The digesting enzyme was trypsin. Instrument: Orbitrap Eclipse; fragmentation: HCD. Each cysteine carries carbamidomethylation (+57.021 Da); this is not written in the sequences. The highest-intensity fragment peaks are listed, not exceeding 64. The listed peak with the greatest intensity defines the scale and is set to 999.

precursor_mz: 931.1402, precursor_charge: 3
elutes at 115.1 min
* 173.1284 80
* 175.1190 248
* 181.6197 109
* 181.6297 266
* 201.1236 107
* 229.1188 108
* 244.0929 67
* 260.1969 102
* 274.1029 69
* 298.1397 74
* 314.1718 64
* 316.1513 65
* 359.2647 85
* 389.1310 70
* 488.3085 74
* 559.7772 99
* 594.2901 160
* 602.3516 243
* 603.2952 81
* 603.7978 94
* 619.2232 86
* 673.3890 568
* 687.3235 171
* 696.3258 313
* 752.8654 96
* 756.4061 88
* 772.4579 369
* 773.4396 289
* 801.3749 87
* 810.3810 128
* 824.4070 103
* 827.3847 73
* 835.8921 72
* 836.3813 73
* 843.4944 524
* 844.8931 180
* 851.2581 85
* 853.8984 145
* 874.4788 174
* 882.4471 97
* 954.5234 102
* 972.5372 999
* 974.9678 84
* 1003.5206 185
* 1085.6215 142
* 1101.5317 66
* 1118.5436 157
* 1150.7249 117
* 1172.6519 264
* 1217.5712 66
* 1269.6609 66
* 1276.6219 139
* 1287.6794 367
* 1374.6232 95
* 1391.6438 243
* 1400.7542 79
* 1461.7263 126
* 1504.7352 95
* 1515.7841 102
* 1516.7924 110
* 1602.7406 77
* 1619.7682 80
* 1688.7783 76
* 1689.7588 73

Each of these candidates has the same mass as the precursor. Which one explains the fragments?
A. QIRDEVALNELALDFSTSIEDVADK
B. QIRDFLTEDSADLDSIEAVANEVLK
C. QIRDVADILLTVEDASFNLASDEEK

QIRDFLTEDSADLDSIEAVANEVLK, option B.

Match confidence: 0.99
What each peak is: 173.1284 [int. SI-CO] | 201.1236 [int. SI] | 229.1188 [int. DL] | 244.0929 [int. NE] | 260.1969 [y2] | 274.1029 [int. DSA] | 298.1397 [int. LDS-H2O] | 314.1718 [int. IEA] | 316.1513 [int. LDS] | 359.2647 [y3] | 389.1310 [int. DSAD] | 488.3085 [y4] | 559.7772 [b9 2+] | 594.2901 [b10-H2O 2+] | 602.3516 [y5] | 603.2952 [b10 2+] | 603.7978 [b10 2+ M+1] | 673.3890 [y6] | 687.3235 [b12-H2O 2+] | 696.3258 [b12 2+] | 752.8654 [b13 2+] | 756.4061 [b6-NH3] | 772.4579 [y7] | 801.3749 [b14-H2O 2+] | 810.3810 [b14 2+] | 843.4944 [y8] | 844.8931 [b15-H2O 2+] | 853.8984 [b15 2+] | 874.4788 [b7] | 954.5234 [y9-H2O] | 972.5372 [y9] | 974.9678 [b17 2+] | 1003.5206 [b8] | 1085.6215 [y10] | 1101.5317 [b9-NH3] | 1118.5436 [b9] | 1172.6519 [y11] | 1269.6609 [y12-H2O] | 1276.6219 [b11] | 1287.6794 [y12] | 1374.6232 [b12-NH3] | 1391.6438 [b12] | 1400.7542 [y13] | 1504.7352 [b13] | 1515.7841 [y14] | 1516.7924 [y14 M+1] | 1602.7406 [b14-NH3] | 1619.7682 [b14] | 1688.7783 [b15-H2O] | 1689.7588 [b15-NH3]